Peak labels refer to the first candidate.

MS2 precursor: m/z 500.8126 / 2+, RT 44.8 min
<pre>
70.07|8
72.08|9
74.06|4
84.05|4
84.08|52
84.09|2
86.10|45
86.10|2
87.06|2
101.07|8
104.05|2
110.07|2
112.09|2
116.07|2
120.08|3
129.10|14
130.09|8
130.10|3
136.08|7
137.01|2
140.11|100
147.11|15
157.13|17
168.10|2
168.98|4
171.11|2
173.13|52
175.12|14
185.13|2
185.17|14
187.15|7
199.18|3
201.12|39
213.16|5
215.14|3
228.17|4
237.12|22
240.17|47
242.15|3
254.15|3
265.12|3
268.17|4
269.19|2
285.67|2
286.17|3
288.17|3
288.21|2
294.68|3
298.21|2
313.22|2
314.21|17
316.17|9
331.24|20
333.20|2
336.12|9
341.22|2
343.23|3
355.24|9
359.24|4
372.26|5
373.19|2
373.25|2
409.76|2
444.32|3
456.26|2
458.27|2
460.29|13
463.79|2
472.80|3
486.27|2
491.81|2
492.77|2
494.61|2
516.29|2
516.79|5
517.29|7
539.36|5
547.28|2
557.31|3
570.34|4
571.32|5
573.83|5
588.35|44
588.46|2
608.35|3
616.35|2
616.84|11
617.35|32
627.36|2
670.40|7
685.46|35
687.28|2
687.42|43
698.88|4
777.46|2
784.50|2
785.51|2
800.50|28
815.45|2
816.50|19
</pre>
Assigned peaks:
ion	m/z
y1 +R	175.12
y2 +K(+56.03)	359.24
y3 +T	460.29
y4 +Q	588.35
y4 2+	294.68
y5 +V	687.42
y6 +L	800.50
b2 +SL	201.12
b3 +L	314.21
y4-H2O	570.34
y4-NH3	571.32
y4-H2O 2+	285.67
y5-NH3	670.40
a2	173.13
prec-H2O 2+	491.81
internal-LVQ	341.22
imm. V	72.08
imm. T	74.06
imm. Q-NH3	84.05
imm. L/I	86.10
imm. Q	101.07
imm. R-NH3	112.09
Likeliest peptide: SLLVQTK(+56.03)R
Confidence: 0.90
Molecular formula: C44H81N13O13
Precursor error: +3.0 ppm
Matched intensity: 37%
Cleavages seen: 6 of 7
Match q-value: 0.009
Protein match: Large ribosomal subunit protein uL3 (RPL3, P39023)
Residues: 350-357
Species: Homo sapiens
Order not fixed by the main ion series: S1-L2

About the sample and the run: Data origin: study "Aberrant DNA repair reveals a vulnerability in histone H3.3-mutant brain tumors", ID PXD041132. This sample is of Homo sapiens origin. Proteins were cut into peptides with trypsin. Recorded with HCD fragmentation (instrument: Q Exactive HF).